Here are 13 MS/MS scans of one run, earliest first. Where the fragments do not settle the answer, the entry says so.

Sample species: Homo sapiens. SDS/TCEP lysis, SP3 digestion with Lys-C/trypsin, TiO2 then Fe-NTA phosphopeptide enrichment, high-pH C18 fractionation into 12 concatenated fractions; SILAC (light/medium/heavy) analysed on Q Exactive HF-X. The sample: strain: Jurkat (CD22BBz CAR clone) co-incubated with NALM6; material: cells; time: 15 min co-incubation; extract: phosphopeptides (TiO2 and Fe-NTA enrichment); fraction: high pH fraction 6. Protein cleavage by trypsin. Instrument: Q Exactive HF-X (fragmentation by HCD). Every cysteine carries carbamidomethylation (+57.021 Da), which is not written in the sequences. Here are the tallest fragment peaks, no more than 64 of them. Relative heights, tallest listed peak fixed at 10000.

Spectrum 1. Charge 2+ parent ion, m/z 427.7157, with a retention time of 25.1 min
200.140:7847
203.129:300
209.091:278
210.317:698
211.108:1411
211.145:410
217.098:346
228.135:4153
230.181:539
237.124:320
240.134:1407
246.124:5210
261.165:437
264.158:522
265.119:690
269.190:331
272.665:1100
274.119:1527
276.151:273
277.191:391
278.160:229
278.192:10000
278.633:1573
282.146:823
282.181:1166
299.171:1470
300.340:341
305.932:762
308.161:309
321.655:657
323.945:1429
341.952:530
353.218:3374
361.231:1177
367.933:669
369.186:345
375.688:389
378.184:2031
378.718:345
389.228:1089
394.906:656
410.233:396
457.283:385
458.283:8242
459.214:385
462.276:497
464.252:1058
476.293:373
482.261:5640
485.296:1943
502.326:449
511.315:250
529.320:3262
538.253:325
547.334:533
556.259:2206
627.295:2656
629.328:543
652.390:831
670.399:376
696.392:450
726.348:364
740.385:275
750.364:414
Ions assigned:
a2 200.14
b2-NH3 211.11
b2 228.14
y2-NH3 261.17
y2 278.19
y4++ 278.63
b3-NH3 282.15
int LAP 282.18
b3 299.17
y3-H3PO4 361.23
y4-H3PO4 458.28
y5-H3PO4 529.32
y4-H2O 538.25
y4 556.26
y5 627.30
y6 740.39
Rank 1: NLAPT(+79.97)PR(+6.02)
How sure: near certain

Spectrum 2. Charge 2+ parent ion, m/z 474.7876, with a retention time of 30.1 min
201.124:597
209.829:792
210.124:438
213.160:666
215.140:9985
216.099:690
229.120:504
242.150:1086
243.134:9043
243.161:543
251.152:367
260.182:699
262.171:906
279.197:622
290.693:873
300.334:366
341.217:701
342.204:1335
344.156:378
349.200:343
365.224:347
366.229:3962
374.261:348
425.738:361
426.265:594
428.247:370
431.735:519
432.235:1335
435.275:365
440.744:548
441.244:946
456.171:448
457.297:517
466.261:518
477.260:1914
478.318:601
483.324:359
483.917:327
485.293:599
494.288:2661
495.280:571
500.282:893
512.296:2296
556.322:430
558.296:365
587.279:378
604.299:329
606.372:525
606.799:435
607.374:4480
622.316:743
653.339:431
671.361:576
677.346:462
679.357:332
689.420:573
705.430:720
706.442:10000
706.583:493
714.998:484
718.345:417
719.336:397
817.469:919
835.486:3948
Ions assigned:
int EV-CO 201.12
int VL 213.16
a2 215.14
int QS 216.10
int EV 229.12
int LQ 242.15
b2 243.13
y2-NH3 262.17
y2 279.20
int VLQ 341.22
b3 342.20
int QSQ 344.16
y3-NH3 349.20
y3 366.23
y4-NH3 477.26
y4 494.29
y5 607.37
y6-NH3 689.42
y6 706.44
y7-H2O 817.47
y7 835.49
Rank 1: LEVLQSQK(+4.03)
How sure: near certain

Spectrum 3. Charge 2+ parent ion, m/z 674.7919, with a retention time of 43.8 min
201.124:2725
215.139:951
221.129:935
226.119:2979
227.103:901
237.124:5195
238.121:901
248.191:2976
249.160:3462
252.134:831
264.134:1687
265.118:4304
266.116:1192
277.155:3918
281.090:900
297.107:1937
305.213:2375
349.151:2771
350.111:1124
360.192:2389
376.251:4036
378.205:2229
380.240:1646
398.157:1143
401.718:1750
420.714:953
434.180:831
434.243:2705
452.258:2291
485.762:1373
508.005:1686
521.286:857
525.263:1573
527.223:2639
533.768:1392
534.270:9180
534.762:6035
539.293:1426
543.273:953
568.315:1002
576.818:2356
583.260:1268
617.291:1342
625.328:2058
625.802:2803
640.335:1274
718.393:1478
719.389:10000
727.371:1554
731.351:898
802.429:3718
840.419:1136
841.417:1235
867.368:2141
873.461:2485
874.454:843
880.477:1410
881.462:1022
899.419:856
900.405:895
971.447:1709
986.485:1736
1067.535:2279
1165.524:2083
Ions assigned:
y2 248.19
b2 281.09
y3 305.21
int PAT(+79.97) 350.11
y8-H3PO4++ 401.72
y10-H3PO4++ 485.76
y5 521.29
precursor-H3PO4++ 625.80
y7 719.39
y8-H3PO4 802.43
y9-H3PO4 873.46
y8 900.41
y9 971.45
Rank 1: LS(+79.97)PAT(+79.97)PTSEGPK(+4.03)
How sure: near certain

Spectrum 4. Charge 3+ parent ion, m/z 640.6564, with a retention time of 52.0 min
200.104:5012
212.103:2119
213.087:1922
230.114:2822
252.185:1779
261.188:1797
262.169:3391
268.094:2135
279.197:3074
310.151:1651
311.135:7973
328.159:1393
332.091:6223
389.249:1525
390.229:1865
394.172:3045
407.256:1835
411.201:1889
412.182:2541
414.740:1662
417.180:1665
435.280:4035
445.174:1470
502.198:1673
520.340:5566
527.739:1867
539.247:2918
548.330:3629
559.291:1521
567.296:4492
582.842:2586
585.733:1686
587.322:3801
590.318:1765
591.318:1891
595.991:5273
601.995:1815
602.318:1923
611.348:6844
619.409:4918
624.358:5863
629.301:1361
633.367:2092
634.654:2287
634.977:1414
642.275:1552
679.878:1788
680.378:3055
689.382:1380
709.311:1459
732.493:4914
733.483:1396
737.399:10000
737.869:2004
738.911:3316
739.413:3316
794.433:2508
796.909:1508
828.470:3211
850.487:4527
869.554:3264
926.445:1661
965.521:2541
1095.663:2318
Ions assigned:
b2 200.10
int QT-H2O 212.10
int QT 230.11
y2-H2O 261.19
y2-NH3 262.17
y2 279.20
b3-H2O 310.15
b3-NH3 311.14
b3 328.16
y3-H2O 389.25
y3-NH3 390.23
y3 407.26
b4-H2O 411.20
b4-NH3 412.18
y7++ 435.28
y4 520.34
y9++ 548.33
y10-H3PO4++ 582.84
b10-H2O++ 585.73
y5 619.41
y11-H3PO4++ 633.37
precursor-H2O+++ 634.65
precursor-NH3+++ 634.98
b11-H2O++ 642.28
y6 732.49
y12-NH3++ 737.87
y13++ 796.91
y7 869.55
Rank 1: QAQTQTS(+79.97)PEHLVLQQK(+4.03)
How sure: very likely

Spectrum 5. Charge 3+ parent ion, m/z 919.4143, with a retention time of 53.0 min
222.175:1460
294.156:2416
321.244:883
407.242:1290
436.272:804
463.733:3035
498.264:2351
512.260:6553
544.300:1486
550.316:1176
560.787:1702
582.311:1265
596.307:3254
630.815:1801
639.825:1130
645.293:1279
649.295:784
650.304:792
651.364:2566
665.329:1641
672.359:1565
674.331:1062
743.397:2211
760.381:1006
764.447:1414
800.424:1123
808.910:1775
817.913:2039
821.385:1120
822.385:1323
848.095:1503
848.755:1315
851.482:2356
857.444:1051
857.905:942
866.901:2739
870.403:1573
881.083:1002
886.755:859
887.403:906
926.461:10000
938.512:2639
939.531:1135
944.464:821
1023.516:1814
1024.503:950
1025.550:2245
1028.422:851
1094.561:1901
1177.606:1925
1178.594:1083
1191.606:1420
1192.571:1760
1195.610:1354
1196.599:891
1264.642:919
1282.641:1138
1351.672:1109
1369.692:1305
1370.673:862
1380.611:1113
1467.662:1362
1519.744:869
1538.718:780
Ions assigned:
y2 222.18
b3 294.16
y3 321.24
b4 407.24
y4 436.27
b10-H3PO4++ 463.73
b11-H3PO4++ 512.26
b5 544.30
y5 550.32
b12-H3PO4++ 560.79
b13-H3PO4++ 596.31
b14-H3PO4++ 639.83
b13++ 645.29
y6 651.36
b6 672.36
b7 743.40
y7 764.45
b8 800.42
y17-H3PO4++ 817.91
y8 851.48
b9 857.44
y17-H2O++ 857.91
y17++ 866.90
precursor-H3PO4+++ 886.76
b10-H3PO4 926.46
y9 938.51
b11-H3PO4 1023.52
y10 1025.55
y11-H3PO4 1094.56
b13-H3PO4 1191.61
y12-H3PO4 1195.61
y13-H3PO4 1282.64
y14-H3PO4 1369.69
y13 1380.61
y14 1467.66
Rank 1: GVHIHQAGGS(+79.97)PPASSTS(+79.97)SSSLTNDVAK(+4.03)
How sure: likely
Close rivals: GVHIHQAGGS(+79.97)PPASSTSS(+79.97)SSLTNDVAK(+4.03), long shot
The doubt is over which residue is modified.

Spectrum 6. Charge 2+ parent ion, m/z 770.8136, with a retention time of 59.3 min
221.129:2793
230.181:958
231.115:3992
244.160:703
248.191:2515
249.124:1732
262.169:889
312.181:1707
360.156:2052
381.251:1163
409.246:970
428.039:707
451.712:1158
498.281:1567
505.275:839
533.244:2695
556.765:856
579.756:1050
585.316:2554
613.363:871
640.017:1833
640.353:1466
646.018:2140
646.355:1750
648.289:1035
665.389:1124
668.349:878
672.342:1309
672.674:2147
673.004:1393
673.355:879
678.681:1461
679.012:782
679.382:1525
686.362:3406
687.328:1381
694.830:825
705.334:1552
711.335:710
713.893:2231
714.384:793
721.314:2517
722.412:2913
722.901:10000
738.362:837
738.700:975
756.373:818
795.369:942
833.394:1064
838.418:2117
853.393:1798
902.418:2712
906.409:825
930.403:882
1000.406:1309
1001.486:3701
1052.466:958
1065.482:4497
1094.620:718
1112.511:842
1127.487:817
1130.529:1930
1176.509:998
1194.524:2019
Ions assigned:
a2 221.13
b2-H2O 231.12
b2 249.12
y2 312.18
b3-H2O 360.16
y8-H3PO4++ 451.71
y4 498.28
y9-H3PO4++ 533.24
y5 585.32
y11-H3PO4++ 648.29
y6-H2O 668.35
y6 686.36
y7 833.39
y8-H3PO4 902.42
y8 1000.41
y9-H3PO4 1065.48
y10-H3PO4 1194.52
Rank 1: FTEYS(+79.97)M(+15.99)TSSVMR(+6.02)
How sure: near certain

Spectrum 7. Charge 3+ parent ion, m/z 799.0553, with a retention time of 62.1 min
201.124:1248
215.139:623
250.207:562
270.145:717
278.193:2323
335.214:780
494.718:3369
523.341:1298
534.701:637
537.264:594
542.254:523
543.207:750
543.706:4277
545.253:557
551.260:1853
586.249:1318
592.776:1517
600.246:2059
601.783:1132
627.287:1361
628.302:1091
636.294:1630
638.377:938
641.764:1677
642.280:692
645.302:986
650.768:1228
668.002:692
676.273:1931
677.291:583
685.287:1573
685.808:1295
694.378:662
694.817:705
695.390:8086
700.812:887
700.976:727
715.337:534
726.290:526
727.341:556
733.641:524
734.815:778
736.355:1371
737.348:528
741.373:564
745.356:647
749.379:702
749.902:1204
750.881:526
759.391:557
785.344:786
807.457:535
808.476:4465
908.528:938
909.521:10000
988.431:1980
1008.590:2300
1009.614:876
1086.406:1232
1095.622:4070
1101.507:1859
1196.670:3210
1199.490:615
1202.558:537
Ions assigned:
int VT 201.12
int IT 215.14
y2 250.21
b10-H3PO4++ 494.72
y5 523.34
b10-H2O++ 534.70
b10++ 543.71
b11-H3PO4++ 551.26
b11++ 600.25
b12-H3PO4++ 601.78
b6-H3PO4 628.30
b12-H2O++ 641.76
b13-H3PO4++ 645.30
b12++ 650.77
b13-H2O++ 685.29
y7 695.39
b7-H3PO4 715.34
b14-H2O++ 734.82
b15-H3PO4++ 745.36
b15-H2O++ 785.34
y8 808.48
y9 909.52
b10-H3PO4 988.43
y10 1008.59
b10 1086.41
y11 1095.62
b11-H3PO4 1101.51
y12 1196.67
b11 1199.49
b12-H3PO4 1202.56
Rank 1: K(+4.03)S(+79.97)SSHDSGTDITSVTLGDTTAVK(+4.03)
How sure: toss-up
Close rivals: K(+4.03)SSS(+79.97)HDSGTDITSVTLGDTTAVK(+4.03), long shot; K(+4.03)SS(+79.97)SHDSGTDITSVTLGDTTAVK(+4.03), long shot
The doubt is over which residue is modified.

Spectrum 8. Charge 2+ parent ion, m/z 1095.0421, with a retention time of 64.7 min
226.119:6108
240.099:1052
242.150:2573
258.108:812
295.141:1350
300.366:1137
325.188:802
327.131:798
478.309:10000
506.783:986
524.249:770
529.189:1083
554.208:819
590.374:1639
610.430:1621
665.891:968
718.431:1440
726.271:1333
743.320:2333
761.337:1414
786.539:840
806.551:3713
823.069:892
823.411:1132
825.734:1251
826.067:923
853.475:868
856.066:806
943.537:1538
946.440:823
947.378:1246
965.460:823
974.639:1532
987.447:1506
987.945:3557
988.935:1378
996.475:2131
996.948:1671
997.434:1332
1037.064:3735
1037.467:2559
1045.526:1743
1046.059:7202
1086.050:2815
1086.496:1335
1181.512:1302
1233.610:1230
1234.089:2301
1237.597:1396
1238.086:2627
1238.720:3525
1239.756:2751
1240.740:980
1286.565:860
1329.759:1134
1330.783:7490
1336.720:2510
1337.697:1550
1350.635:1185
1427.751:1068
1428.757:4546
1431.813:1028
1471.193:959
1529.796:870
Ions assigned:
b2-H2O 240.10
b2 258.11
b3-H2O 327.13
y4 478.31
b5-H2O 529.19
y5 610.43
y13-H3PO4++ 665.89
b7-H2O 743.32
b7 761.34
y7 806.55
y9-H3PO4 974.64
b19-NH3++ 996.48
precursor-H3PO4++ 1046.06
precursor-H2O++ 1086.05
y13-H3PO4 1330.78
y13 1428.76
y14-H3PO4 1431.81
y14 1529.80
Rank 1: EQSSDLTPSGDVS(+79.97)PVK(+4.03)PLSR(+6.02)
How sure: very likely

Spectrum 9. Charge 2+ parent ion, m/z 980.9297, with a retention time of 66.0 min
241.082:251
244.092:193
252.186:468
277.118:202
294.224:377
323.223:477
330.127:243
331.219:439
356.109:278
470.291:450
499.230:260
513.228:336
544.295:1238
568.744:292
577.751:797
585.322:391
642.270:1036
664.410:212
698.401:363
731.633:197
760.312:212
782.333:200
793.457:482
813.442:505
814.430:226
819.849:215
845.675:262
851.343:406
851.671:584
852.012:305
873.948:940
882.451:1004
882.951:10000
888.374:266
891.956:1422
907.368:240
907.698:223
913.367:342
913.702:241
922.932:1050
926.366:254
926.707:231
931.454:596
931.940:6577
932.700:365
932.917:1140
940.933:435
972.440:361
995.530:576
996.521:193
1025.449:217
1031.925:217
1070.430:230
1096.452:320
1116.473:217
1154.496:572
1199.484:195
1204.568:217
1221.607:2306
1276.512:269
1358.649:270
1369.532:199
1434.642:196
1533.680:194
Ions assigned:
y2 294.22
b2 330.13
b3-H3PO4 331.22
b6-H3PO4 642.27
y5 664.41
y6 793.46
precursor-H3PO4++ 931.94
b10-H3PO4 1070.43
y10 1221.61
Rank 1: R(+6.02)S(+79.97)VSGS(+79.97)PESDELQELR(+6.02)
How sure: likely
Close rivals: R(+6.02)S(+79.97)VS(+79.97)GSPESDELQELR(+6.02), long shot
The doubt is over which residue is modified.

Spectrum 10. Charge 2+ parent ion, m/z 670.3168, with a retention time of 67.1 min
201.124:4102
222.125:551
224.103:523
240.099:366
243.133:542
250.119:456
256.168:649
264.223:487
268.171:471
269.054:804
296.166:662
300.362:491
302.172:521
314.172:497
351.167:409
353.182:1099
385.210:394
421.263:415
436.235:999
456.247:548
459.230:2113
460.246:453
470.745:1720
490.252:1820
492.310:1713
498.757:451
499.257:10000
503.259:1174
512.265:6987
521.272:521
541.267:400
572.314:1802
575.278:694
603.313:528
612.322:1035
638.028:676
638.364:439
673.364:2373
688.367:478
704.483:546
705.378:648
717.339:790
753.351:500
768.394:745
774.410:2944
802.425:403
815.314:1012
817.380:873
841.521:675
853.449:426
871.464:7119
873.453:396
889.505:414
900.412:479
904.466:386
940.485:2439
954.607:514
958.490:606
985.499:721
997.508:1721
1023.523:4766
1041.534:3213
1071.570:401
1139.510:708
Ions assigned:
b2 201.12
y2 296.17
b3 302.17
y7++ 436.24
y3 459.23
y8-H3PO4++ 470.75
y9-H3PO4++ 521.27
y4 572.31
y5 673.36
y6 774.41
y7-H2O 853.45
y7 871.46
y8-H3PO4 940.49
y9-H3PO4 1041.53
y9 1139.51
Rank 1: SITS(+79.97)PTTLYDR(+6.02)
How sure: near certain

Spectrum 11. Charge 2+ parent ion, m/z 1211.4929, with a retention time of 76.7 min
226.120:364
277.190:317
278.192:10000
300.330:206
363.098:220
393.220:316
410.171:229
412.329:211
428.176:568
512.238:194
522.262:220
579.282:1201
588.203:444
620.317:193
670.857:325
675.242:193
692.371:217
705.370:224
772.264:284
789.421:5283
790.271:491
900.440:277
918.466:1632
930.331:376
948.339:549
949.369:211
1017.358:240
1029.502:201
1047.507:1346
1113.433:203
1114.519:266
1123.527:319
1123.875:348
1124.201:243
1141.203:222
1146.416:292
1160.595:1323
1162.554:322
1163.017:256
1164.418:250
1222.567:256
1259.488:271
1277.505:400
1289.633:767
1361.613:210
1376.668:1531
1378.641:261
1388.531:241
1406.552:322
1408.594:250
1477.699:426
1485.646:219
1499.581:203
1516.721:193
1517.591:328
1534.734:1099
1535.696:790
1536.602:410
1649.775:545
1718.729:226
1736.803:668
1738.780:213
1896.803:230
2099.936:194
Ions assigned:
b3-H2O 226.12
y2 278.19
int DCS 363.10
y3 393.22
b5-H3PO4 428.18
int PLGED 512.24
y4 522.26
y5 579.28
b6-H3PO4 588.20
b7-H3PO4 675.24
y6 692.37
y7 789.42
b8-H3PO4 790.27
y8 918.47
b10-H3PO4 948.34
y9-H2O 1029.50
y9 1047.51
y10 1160.60
b12-H3PO4 1164.42
b13-H3PO4 1277.51
y11 1289.63
y12 1376.67
b14-H3PO4 1406.55
y13 1477.70
y14-H2O 1516.72
y14 1534.73
y15 1649.78
y16 1736.80
Rank 1: GSVS(+79.97)DCSDGTSELEEPLGEDPR(+6.02)
How sure: likely
Close rivals: GS(+79.97)VSDCSDGTSELEEPLGEDPR(+6.02), long shot
The doubt is over which residue is modified.

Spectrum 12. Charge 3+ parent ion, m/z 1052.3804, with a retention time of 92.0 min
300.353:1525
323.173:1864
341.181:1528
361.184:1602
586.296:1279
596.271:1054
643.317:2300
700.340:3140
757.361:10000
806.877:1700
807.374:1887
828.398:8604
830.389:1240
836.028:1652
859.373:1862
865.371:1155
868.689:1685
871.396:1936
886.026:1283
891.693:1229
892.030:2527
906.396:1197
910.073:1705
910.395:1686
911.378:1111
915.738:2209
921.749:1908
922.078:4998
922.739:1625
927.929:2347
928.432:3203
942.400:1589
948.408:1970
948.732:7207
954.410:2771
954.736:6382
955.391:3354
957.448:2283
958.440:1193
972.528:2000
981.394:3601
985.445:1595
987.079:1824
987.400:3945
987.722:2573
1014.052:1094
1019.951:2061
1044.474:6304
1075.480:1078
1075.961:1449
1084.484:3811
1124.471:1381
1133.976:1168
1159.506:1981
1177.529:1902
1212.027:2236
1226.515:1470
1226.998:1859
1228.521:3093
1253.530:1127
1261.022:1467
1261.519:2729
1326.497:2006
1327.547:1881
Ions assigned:
b4-H3PO4 341.18
y3 361.18
y5 586.30
y6 643.32
y7 700.34
y8 757.36
y16-H3PO4++ 806.88
y16-H3PO4++ 13C 807.37
y9 828.40
y17-H3PO4++ 871.40
y17-H2O++ 911.38
y18-H3PO4++ 927.93
y18-H3PO4++ 13C 928.43
y10 957.45
y19-H3PO4++ 985.45
y11 1044.47
y12 1159.51
y13-H3PO4 1228.52
y13 1326.50
Rank 1: LGS(+79.97)TS(+79.97)GEES(+79.97)DLEREVS(+79.97)DSEAGGGPQGER
How sure: toss-up
Close rivals: LGST(+79.97)S(+79.97)GEES(+79.97)DLEREVS(+79.97)DSEAGGGPQGER, long shot; LGS(+79.97)T(+79.97)SGEES(+79.97)DLEREVS(+79.97)DSEAGGGPQGER, long shot; LGS(+79.97)T(+79.97)S(+79.97)GEESDLEREVS(+79.97)DSEAGGGPQGER, long shot
The doubt is over which residue is modified.

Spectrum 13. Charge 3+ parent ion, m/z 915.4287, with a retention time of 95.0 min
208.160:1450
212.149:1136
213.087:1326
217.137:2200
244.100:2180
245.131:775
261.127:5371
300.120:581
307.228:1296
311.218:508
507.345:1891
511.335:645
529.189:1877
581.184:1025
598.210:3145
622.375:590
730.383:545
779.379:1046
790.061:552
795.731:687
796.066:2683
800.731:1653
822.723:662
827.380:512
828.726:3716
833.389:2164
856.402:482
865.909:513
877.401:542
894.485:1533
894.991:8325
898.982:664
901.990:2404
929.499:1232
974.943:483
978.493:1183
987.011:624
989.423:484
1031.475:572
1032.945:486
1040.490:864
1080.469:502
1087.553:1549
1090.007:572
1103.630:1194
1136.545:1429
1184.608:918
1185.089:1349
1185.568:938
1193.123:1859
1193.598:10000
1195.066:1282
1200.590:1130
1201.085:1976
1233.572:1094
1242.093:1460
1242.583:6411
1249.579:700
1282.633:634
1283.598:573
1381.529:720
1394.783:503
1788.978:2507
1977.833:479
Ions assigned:
y2 208.16
int PD 213.09
b2 261.13
int PDS 300.12
y3 307.23
y5 507.35
int PDSND 529.19
y6 622.38
y23+++ 828.73
y17++ 894.99
y18-H3PO4++ 929.50
y18++ 978.49
y19-H3PO4++ 987.01
y21-H3PO4++ 1087.55
y11 1103.63
y21++ 1136.55
y23-H3PO4++ 1193.60
y23-H2O++ 1233.57
y23++ 1242.58
y13 1394.78
y17 1788.98
Rank 1: IM(+15.99)PDSNDS(+79.97)PPAER(+6.02)EPGEVVDSLVGK(+4.03)
How sure: very likely